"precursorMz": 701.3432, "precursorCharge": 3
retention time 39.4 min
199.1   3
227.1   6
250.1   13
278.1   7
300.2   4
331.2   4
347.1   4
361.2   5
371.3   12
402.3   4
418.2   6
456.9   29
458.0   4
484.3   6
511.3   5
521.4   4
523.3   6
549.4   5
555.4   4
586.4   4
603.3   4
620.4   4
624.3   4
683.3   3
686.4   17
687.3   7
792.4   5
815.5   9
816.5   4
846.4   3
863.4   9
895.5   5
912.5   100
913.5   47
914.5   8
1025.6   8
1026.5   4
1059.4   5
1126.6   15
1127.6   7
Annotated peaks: {"y(4)": 523.3, "y(5)": 686.4, "y(6)": 815.5, "y(7)": 912.5, "y(7)^2": 456.9, "y(8)": 1025.6, "y(9)": 1126.6, "b(2)": 278.1, "b(5)": 549.4, "b(8)": 792.4, "b(9)": 863.4, "y(7)-NH3": 895.5, "b(3)-H2O": 347.1, "b(4)-H2O": 418.2, "b(6)-NH3": 603.3, "b(9)-NH3": 846.4, "a(2)": 250.1, "y(5)+i": 687.3, "y(6)+i": 816.5, "y(7)+i": 913.5, "y(8)+i": 1026.5, "y(9)+i": 1127.6}
Assignment: NYSAIAGDAITIPEYFSNR
Conf.: confident, 99%
Modifications: none | Chemical formula: C94H140N24O31 | Calculated monoisotopic mass: 2101.0116 Da | Precursor error: -1.8 ppm | Backbone bonds with an ion: 10 of 18 | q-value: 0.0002 | Neutral mass: 2101.008 Da

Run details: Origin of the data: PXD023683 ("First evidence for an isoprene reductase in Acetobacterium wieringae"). Sample details: organism: enrichment culture (Acetobacterium wieringae and Comamonas sp.); material: cells; medium: H2/bicarbonate minimal medium; treatment: isoprene; time: 10 days. The enzyme used for digestion was trypsin. Setup: Orbitrap Fusion Lumos, HCD. Low-resolution MS/MS; allow 0.5 m/z on fragment masses.